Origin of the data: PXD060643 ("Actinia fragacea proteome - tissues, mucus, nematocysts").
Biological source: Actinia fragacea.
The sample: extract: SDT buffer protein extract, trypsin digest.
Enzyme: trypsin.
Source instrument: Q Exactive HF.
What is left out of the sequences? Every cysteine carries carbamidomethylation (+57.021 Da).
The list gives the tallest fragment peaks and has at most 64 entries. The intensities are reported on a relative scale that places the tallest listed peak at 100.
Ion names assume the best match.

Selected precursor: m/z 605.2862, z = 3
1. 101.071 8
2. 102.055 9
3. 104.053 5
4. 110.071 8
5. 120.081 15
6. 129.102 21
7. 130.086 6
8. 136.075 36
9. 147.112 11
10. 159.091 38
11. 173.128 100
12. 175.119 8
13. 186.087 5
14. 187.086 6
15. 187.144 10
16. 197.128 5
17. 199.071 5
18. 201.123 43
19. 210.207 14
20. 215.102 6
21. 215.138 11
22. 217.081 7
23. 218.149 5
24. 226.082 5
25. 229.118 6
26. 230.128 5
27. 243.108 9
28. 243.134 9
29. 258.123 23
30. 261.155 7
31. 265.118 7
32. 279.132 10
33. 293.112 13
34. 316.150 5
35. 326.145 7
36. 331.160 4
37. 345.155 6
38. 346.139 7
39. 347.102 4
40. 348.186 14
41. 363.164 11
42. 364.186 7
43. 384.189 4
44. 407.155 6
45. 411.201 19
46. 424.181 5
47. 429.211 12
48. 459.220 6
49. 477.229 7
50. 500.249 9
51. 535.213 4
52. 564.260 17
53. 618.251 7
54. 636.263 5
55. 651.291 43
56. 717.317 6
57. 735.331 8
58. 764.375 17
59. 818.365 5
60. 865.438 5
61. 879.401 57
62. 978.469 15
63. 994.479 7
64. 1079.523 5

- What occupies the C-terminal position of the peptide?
  K (lysine).

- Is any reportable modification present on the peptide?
  No, none to report.

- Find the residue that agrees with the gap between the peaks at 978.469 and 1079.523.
  The peaks are 101.054 apart, matching threonine (T) with residue mass 101.048.

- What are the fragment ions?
  y1 +K 147.11; y2 +N 261.16; y3 +S 348.19; y4 +E 477.23; y5 +S 564.26; y6 +S 651.29; y7 +L 764.38; y8 +D 879.40; y9 +V 978.47; y10 +T 1079.52; b2 +SI 201.12; b3 +Y 364.19; b6 +ENQ 735.33; y1-H2O 129.10; y1-NH3 130.09; y3-NH3 331.16; y4-H2O 459.22; b6-H2O 717.32; b7-H2O 818.37; a2 173.13; int. SE-H2O 199.07; int. VD 215.10; int. SE 217.08; int. DL 229.12; int. NQ 243.11; int. YE-CO 265.12; int. YE 293.11; int. TVD 316.15; int. YEN 407.16; int. YENQ 535.21; immonium Q 101.07; immonium E 102.06; immonium Y 136.08

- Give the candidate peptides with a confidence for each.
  {"SIYENQTVDLSSESNK": 0.99}

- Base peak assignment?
  The annotation at m/z 173.128 is a2, which stands for the first 2 residues (SI), charge 1+, minus CO.

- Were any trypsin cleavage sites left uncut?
  No site was missed.